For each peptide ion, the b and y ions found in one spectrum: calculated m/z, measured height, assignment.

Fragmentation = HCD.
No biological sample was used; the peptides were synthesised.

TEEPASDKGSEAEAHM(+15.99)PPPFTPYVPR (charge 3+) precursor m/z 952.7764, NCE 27
<pre>
175.119 [2] "y1"
231.098 [19] "b2"
272.172 [6] "y2"
360.140 [9] "b3"
457.193 [2] "b4"
488.766 [2] "y8++"
537.293 [21] "y9++"
585.819 [66] "y10++"
631.356 [9] "y5"
659.337 [2] "y11++"
727.866 [3] "y12++"
732.404 [3] "y6"
770.332 [29] "b15++"
843.849 [69] "b16++"
892.376 [2] "b17++"
976.525 [10] "y8"
999.973 [3] "y18++"
1073.578 [18] "y9"
1113.486 [2] "b21++"
1121.533 [2] "y20++"
1170.631 [100] "y10"
1249.094 [6] "y23++"
1317.666 [3] "y11"
1402.597 [9] "b14"
1539.656 [3] "b15"
1686.691 [7] "b16"
</pre>

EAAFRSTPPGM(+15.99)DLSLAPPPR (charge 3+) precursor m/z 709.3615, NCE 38
<pre>
175.119 [20] "y1"
201.087 [7] "b2"
233.642 [12] "y4++"
272.124 [2] "b3"
272.172 [10] "y2"
369.219 [22] "y7++"
369.224 [22] "y3"
466.277 [100] "y4"
479.243 [3] "b9++"
537.314 [42] "y5"
575.294 [7] "b5"
650.398 [20] "y6"
662.326 [5] "b6"
682.356 [3] "y13++"
737.430 [46] "y7"
763.373 [36] "b7"
850.515 [6] "y8"
965.541 [7] "y9"
1014.500 [8] "b10"
1276.563 [7] "b12"
</pre>

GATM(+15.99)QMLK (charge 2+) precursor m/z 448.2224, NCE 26
<pre>
129.066 [22] "b2"
147.113 [100] "y1"
230.114 [10] "b3"
260.197 [35] "y2"
333.669 [8] "y5++"
384.193 [51] "y6++"
391.237 [9] "y3"
519.296 [24] "y4"
666.331 [62] "y5"
767.379 [64] "y6"
</pre>

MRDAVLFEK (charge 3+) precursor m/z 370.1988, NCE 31
<pre>
147.113 [40] "y1"
202.092 [7] "b3++"
212.116 [3] "y3++"
237.610 [3] "b4++"
268.658 [4] "y4++"
276.155 [29] "y2"
288.149 [6] "b2"
403.176 [61] "b3"
423.224 [52] "y3"
474.213 [100] "b4"
489.274 [1] "y8++"
536.308 [37] "y4"
573.281 [55] "b5"
635.376 [2] "y5"
686.365 [3] "b6"
</pre>

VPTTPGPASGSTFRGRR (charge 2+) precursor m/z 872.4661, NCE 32
<pre>
175.119 [100] "y1"
197.128 [3] "b2"
298.176 [2] "b3"
388.242 [4] "y3"
399.224 [6] "b4"
596.321 [2] "y11++"
673.358 [12] "y13++"
723.882 [4] "y14++"
774.406 [3] "y15++"
785.410 [13] "b16++"
808.420 [2] "b9"
822.932 [8] "y16++"
1345.708 [3] "y13"
1356.691 [2] "b14"
1569.813 [16] "b16"
</pre>

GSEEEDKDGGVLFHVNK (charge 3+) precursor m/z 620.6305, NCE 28
<pre>
145.061 [27] "b2"
147.113 [42] "y1"
261.156 [37] "y2"
274.103 [17] "b3"
322.679 [37] "y5++"
360.224 [25] "y3"
379.221 [61] "y6++"
403.146 [9] "b4"
485.777 [17] "y9++"
497.283 [59] "y4"
607.338 [34] "y11++"
608.770 [16] "b12++"
644.352 [100] "y5"
664.852 [47] "y12++"
729.373 [50] "y13++"
750.834 [19] "b14++"
757.436 [90] "y6"
793.894 [93] "y14++"
857.389 [23] "b16++"
858.415 [71] "y15++"
1004.380 [53] "b10"
1103.449 [42] "b11"
1216.533 [13] "b12"
</pre>

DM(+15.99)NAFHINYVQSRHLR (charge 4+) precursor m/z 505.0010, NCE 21
<pre>
175.119 [1] "y1"
263.070 [13] "b2"
366.642 [5] "b6++"
377.113 [4] "b3"
429.242 [1] "y10+++"
448.150 [2] "b4"
448.265 [4] "y7++"
474.929 [6] "y11+++"
523.951 [27] "y12+++"
529.796 [2] "y8++"
547.630 [20] "y13+++"
585.645 [100] "y14+++"
586.818 [10] "y9++"
634.657 [1] "y15+++"
643.360 [9] "y10++"
711.889 [1] "y11++"
785.423 [2] "y12++"
</pre>

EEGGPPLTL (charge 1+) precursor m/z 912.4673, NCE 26
<pre>
233.150 [1] "y2"
373.135 [2] "b4"
443.286 [4] "y4"
470.188 [5] "b5"
540.339 [100] "y5"
567.241 [4] "b6"
597.361 [9] "y6"
654.382 [11] "y7"
680.325 [32] "b7"
781.373 [23] "b8"
783.425 [1] "y8"
</pre>